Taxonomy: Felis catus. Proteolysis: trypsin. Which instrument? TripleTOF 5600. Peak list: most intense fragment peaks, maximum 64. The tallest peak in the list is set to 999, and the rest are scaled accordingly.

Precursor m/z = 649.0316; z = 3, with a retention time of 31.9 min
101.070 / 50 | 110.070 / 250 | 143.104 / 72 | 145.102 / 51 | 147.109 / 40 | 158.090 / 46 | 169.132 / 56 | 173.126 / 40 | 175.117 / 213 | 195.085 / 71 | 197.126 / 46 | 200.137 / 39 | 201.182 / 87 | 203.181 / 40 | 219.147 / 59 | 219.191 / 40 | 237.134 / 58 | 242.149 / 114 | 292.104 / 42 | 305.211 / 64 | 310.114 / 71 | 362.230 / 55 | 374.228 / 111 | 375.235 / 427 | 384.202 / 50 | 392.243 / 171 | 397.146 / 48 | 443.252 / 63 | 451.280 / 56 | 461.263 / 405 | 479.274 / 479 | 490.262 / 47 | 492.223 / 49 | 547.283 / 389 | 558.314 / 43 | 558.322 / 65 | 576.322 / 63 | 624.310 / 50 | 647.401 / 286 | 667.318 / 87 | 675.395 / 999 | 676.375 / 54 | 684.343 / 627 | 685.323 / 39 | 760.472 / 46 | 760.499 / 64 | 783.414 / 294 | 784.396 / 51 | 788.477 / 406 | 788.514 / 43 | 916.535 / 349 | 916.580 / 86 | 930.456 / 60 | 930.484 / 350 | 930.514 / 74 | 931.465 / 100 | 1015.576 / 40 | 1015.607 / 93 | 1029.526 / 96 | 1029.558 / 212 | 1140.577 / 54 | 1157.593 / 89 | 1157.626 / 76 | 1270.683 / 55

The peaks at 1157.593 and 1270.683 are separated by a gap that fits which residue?
The spacing of 113.090 matches leucine or isoleucine (L/I), whose residue mass is 113.084.

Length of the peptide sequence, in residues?
15 residues in total.

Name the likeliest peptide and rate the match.
[iTRAQ8plex]-SSPVLQVFVHGDSLR, very strong

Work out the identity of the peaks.
immonium Q (101.070), immonium H (110.070), y1-NH3 (158.090), internal PV-CO (169.132), y1 (175.117), internal HG (195.085), internal PV (197.126), internal VH (237.134), internal LQ (242.149), tag ion (305.211), internal HGD (310.114), y3 (375.235), internal FVH (384.202), b1 (392.243), internal HGDS (397.146), a2 (451.280), b2-H2O (461.263), b2 (479.274), y4 (490.262), y5 (547.283), b3-H2O (558.322), b3 (576.322), a4 (647.401), y6-NH3 (667.318), b4 (675.395), y12-H2O 2+ (676.375), y6 (684.343), y7 (783.414), b5 (788.477), b6 (916.535), y8 (930.484), b7 (1015.607), y9 (1029.558), y10-NH3 (1140.577), y10 (1157.593), y11 (1270.683)

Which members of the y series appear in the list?
y1, y3, y4, y5, y6, y7, y8, y9, y10 and y11.

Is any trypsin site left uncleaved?
It has none.

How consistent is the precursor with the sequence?
Since the calculated m/z is 649.0318, the error works out to -0.3 ppm.

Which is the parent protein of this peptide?
Long-chain-fatty-acid--CoA ligase (ACSL5, A0ABI7W132), residues 618 to 632.